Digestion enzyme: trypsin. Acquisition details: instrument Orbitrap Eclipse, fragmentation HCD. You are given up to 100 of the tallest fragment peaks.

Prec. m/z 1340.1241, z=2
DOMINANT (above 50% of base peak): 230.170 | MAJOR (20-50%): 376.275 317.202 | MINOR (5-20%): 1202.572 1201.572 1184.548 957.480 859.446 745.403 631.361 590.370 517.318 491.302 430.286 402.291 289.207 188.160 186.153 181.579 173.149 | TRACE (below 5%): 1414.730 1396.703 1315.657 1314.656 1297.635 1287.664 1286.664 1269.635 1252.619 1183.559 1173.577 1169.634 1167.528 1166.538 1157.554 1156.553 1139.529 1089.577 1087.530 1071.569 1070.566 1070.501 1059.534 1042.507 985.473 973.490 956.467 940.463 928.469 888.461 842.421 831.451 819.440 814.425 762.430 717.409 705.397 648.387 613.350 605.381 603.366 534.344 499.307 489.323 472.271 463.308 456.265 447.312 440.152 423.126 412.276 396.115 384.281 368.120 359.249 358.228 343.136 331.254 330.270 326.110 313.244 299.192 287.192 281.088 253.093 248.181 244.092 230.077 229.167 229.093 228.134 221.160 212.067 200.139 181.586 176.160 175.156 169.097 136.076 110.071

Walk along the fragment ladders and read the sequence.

Precursor m/z 1340.1241, charge 2+, neutral mass 2678.234 Da.

Here is the y series, read from the C-terminus and starting from water plus a proton (19.018):
y1 376.275: +357.257 = K(+229.16)
y2 491.302: +115.027 = D
y3 590.370: +99.068 = V
y4 705.397: +115.027 = D
y5 819.440: +114.043 = N
Delta (MH+ - last y): 1859.80 = a gap, left open

b ladder, starting at 1.007 for a proton, read from the N-terminus:
b1 317.202: +316.195 = S with the terminal +229.16
b2 430.286: +113.084 = L/I
b3 517.318: +87.032 = S
b4 631.361: +114.043 = N
b5 745.403: +114.042 = N
b6 859.446: +114.043 = N
b7 973.490: +114.044 = N
b8 1087.530: +114.040 = N
b9 1201.572: +114.042 = N
b10 1314.656: +113.084 = L/I

b 1314.656 plus y 819.440 differs from the neutral mass plus two protons by 546.15 = a gap, left open

Partial sequence: [+229.1629]-SLSNNNNNNL{546.15}NDVDK[+229.1629]. L = Leu or Ile.

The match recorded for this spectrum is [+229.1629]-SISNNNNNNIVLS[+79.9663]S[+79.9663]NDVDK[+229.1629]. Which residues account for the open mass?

- VLS[+79.9663]S[+79.9663]: calculated 546.149, observed 546.15
The peptide's calculated mass is 2678.236 Da.

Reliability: secure, 99%
Annotation:
- 200.139: int. NI-CO
- 228.134: int. NI
- 229.093: int. NN
- 230.077: int. ND
- 230.170: whole tag
- 253.093: int. LS[+79.9663]-CO
- 281.088: int. LS[+79.9663]
- 289.207: a1
- 317.202: b1
- 343.136: int. NNN
- 359.249: y1-NH3
- 376.275: y1
- 402.291: a2
- 412.276: b2-H2O
- 430.286: b2
- 489.323: a3
- 491.302: y2
- 499.307: b3-H2O
- 517.318: b3
- 590.370: y3
- 603.366: a4
- 613.350: b4-H2O
- 631.361: b4
- 705.397: y4
- 717.409: a5
- 745.403: b5
- 819.440: y5
- 831.451: a6
- 842.421: b6-NH3
- 859.446: b6
- 888.461: y6-H3PO4
- 956.467: b7-NH3
- 973.490: b7
- 1059.534: a8
- 1070.501: b8-NH3
- 1087.530: b8
- 1173.577: a9
- 1183.559: b9-H2O
- 1184.548: b9-NH3
- 1201.572: b9
- 1202.572: b9 iso1
- 1286.664: a10
- 1287.664: a10 iso1
- 1297.635: b10-NH3
- 1314.656: b10
- 1396.703: b11-NH3